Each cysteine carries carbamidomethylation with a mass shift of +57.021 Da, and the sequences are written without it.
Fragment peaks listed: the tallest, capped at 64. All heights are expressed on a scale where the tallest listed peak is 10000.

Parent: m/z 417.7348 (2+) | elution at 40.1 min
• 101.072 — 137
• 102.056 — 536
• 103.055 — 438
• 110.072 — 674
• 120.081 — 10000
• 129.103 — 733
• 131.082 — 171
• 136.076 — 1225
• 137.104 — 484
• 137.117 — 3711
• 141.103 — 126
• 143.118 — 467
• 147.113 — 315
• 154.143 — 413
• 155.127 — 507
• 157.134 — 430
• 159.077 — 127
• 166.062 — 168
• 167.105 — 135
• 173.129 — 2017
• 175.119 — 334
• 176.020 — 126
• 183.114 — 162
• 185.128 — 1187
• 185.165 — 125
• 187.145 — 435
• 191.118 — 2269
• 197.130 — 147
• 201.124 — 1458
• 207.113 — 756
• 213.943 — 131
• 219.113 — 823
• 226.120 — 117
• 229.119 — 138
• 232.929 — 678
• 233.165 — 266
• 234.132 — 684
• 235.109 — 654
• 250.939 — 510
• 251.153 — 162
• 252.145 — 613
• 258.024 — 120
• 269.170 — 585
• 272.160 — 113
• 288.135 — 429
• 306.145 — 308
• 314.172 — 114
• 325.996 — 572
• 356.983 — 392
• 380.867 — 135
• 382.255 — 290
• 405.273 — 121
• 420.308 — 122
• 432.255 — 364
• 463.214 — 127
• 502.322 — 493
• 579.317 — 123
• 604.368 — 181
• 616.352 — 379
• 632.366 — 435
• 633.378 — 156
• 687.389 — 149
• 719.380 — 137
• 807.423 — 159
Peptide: FASFINK[+8.0142], 0.85
Mods: a heavy SILAC label on K7 | Monoisotopic mass: 833.4527 Da | Share of listed intensity explained: 54% | Protein match: Keratin, type II cuticular Hb2 (KRT82, Q9NSB4) | Location: 131-137
Peaks accounted for: 155.127 -> y1 | 269.170 -> y2 | 382.255 -> y3 | 616.352 -> y5 | 687.389 -> y6 | 219.113 -> b2 | 306.145 -> b3 | 137.117 -> y1-H2O | 252.145 -> y2-NH3 | 288.135 -> b3-H2O | 191.118 -> a2 | 131.082 -> internal-AS-CO | 159.077 -> internal-AS | 207.113 -> internal-SF-CO | 235.109 -> internal-SF | 120.081 -> Imm-F

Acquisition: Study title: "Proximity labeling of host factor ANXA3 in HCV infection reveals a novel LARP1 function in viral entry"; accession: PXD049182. Sample conditions: organism: Homo sapiens; hepatitis C virus; strain: Huh7.5; material: cell lysate streptavidin pull-down; extract: biotinylated proteins, streptavidin enrichment, in-gel trypsin digest. Proteins were cut into peptides with trypsin. Peptides were fragmented with HCD and the spectra were recorded on Q Exactive.